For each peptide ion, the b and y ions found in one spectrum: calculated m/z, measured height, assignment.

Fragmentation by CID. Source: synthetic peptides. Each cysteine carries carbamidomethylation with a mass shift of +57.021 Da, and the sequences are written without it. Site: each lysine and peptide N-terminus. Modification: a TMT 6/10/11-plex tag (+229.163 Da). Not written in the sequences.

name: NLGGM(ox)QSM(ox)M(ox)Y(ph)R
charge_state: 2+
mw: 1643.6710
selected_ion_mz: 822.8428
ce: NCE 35
masses: [344.213, 418.149, 457.297, 514.319, 565.184, 566.187, 571.340, 651.240, 712.219, 718.376, 799.251, 846.434, 927.310, 933.466, 1074.345, 1080.502, 1131.367, 1188.388, 1227.537, 1301.472, 1470.567]
heights: [84.0, 13.0, 100.0, 59.0, 13.0, 4.0, 27.0, 5.0, 27.0, 68.0, 64.0, 66.0, 2.0, 33.0, 13.0, 19.0, 22.0, 64.0, 8.0, 31.0, 13.0]
label: ["b1", "y2", "b2", "b3", "y3", "y8²⁺", "b4", "y10²⁺", "y4", "b5", "y5", "b6", "y6", "b7", "y7", "b8", "y8", "y9", "b9", "y10", "b10"]

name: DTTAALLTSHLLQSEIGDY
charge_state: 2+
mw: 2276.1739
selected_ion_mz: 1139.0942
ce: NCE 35
masses: [345.197, 467.214, 547.292, 587.791, 596.256, 618.330, 620.840, 677.382, 681.830, 683.288, 689.367, 733.924, 738.372, 794.914, 797.954, 802.451, 811.347, 830.433, 841.470, 865.952, 905.991, 915.535, 916.475, 924.431, 962.533, 966.999, 991.044, 1016.583, 1037.515, 1048.557, 1103.615, 1174.574, 1240.673, 1261.606, 1353.758, 1362.654, 1466.842, 1475.738, 1594.900, 1831.944, 1932.991]
heights: [5.0, 1.0, 6.0, 2.0, 2.0, 5.0, 14.0, 22.0, 6.0, 1.0, 14.0, 15.0, 2.0, 7.0, 27.0, 41.0, 12.0, 6.0, 10.0, 4.0, 70.0, 27.0, 14.0, 23.0, 46.0, 3.0, 15.0, 20.0, 9.0, 100.0, 9.0, 7.0, 17.0, 12.0, 17.0, 13.0, 10.0, 12.0, 8.0, 1.0, 2.0]
label: ["b1", "y4", "b3", "y10²⁺", "y5", "b4", "b10²⁺", "b11²⁺", "y12²⁺", "y6", "b5", "b12²⁺", "y13²⁺", "y14²⁺", "b13²⁺", "b6", "y7", "y15²⁺", "b14²⁺", "y16²⁺", "b15²⁺", "b7", "y17²⁺", "y8", "b16²⁺", "y18²⁺", "b17²⁺", "b8", "y9", "b18²⁺", "b9", "y10", "b10", "y11", "b11", "y12", "b12", "y13", "b13", "y17", "y18"]

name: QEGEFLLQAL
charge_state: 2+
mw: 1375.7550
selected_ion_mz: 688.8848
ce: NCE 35
masses: [331.198, 444.282, 557.366, 673.335, 820.404, 933.488, 1046.572, 1174.631]
heights: [30.0, 20.0, 10.0, 20.0, 30.0, 100.0, 80.0, 10.0]
label: ["y3", "y4", "y5", "b4", "b5", "b6", "b7", "b8"]

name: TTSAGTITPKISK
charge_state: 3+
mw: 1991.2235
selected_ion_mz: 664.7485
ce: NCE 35
masses: [331.218, 376.276, 432.266, 463.308, 467.328, 515.855, 519.298, 566.379, 576.392, 590.335, 622.921, 647.356, 673.445, 701.955, 708.927, 737.474, 748.404, 765.469, 780.990, 808.985, 831.514, 861.488, 933.650, 962.536, 1030.703, 1131.750, 1244.834]
heights: [7.3, 9.1, 5.5, 27.3, 1.8, 100.0, 9.1, 38.2, 16.4, 12.7, 14.6, 9.1, 3.6, 20.0, 14.6, 12.7, 29.1, 29.1, 20.0, 9.1, 38.2, 21.8, 3.6, 30.9, 34.5, 10.9, 1.8]
label: ["b1", "y1", "b2", "y2", "y4²⁺", "y5²⁺", "b3", "y6²⁺", "y3", "b4", "y7²⁺", "b5", "y8²⁺", "y9²⁺", "b10²⁺", "y10²⁺", "b6", "b11²⁺", "y11²⁺", "b12²⁺", "y12²⁺", "b7", "y4", "b8", "y5", "y6", "y7"]

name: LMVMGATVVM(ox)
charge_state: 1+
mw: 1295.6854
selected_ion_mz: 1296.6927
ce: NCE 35
masses: [474.295, 573.363, 704.404, 761.425, 832.462, 933.510, 954.446, 1032.578, 1131.647]
heights: [5.0, 10.0, 13.0, 10.0, 25.0, 31.0, 1.0, 43.0, 100.0]
label: ["b2", "b3", "b4", "b5", "b6", "b7", "y9", "b8", "b9"]

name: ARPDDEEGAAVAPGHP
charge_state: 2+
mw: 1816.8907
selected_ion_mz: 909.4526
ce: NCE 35
masses: [407.204, 457.308, 478.241, 585.783, 621.302, 648.346, 669.388, 670.836, 706.354, 754.881, 776.405, 783.391, 784.415, 851.921, 1034.490, 1042.500, 1149.517, 1170.559, 1241.596, 1340.664, 1361.597, 1411.702, 1565.776]
heights: [10.0, 1.0, 4.0, 1.0, 5.0, 1.0, 13.0, 10.0, 13.0, 2.0, 2.0, 6.0, 16.0, 100.0, 7.0, 4.0, 6.0, 2.0, 4.0, 15.0, 1.0, 39.0, 3.0]
label: ["y4", "b2", "y5", "b9²⁺", "b10²⁺", "y7", "b4", "b11²⁺", "b12²⁺", "b13²⁺", "y9", "b14²⁺", "b5", "b15²⁺", "y11", "b7", "y12", "b9", "b10", "b11", "y14", "b12", "b14"]

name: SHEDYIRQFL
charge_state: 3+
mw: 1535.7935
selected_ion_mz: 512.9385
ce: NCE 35
masses: [227.634, 279.170, 292.156, 317.202, 338.711, 349.669, 407.229, 420.242, 431.201, 454.261, 477.756, 487.743, 542.277, 563.330, 565.793, 583.304, 610.807, 629.823, 676.414, 698.331, 703.357, 839.477, 861.394, 954.504, 1083.547]
heights: [9.0, 5.0, 29.0, 4.0, 1.0, 100.0, 1.0, 34.0, 38.0, 51.0, 5.0, 5.0, 2.0, 29.0, 11.0, 4.0, 2.0, 58.0, 26.0, 9.0, 92.0, 28.0, 3.0, 19.0, 2.0]
label: ["b2²⁺", "y2", "b3²⁺", "b1", "y5²⁺", "b4²⁺", "y3", "y6²⁺", "b5²⁺", "b2", "y7²⁺", "b6²⁺", "y8²⁺", "y4", "b7²⁺", "b3", "y9²⁺", "b8²⁺", "y5", "b4", "b9²⁺", "y6", "b5", "y7", "y8"]

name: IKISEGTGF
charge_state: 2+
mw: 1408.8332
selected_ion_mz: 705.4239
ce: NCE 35
masses: [223.108, 324.155, 343.254, 450.818, 510.219, 515.339, 543.850, 594.374, 597.251, 622.884, 813.596, 900.628, 1029.671, 1067.593, 1086.692, 1187.740, 1244.761]
heights: [2.0, 1.0, 10.0, 21.0, 1.0, 100.0, 50.0, 86.0, 2.0, 74.0, 12.0, 8.0, 11.0, 27.0, 8.0, 2.0, 1.0]
label: ["y2", "y3", "b1", "b4²⁺", "y5", "b5²⁺", "b6²⁺", "b7²⁺", "y6", "b8²⁺", "b3", "b4", "b5", "y8", "b6", "b7", "b8"]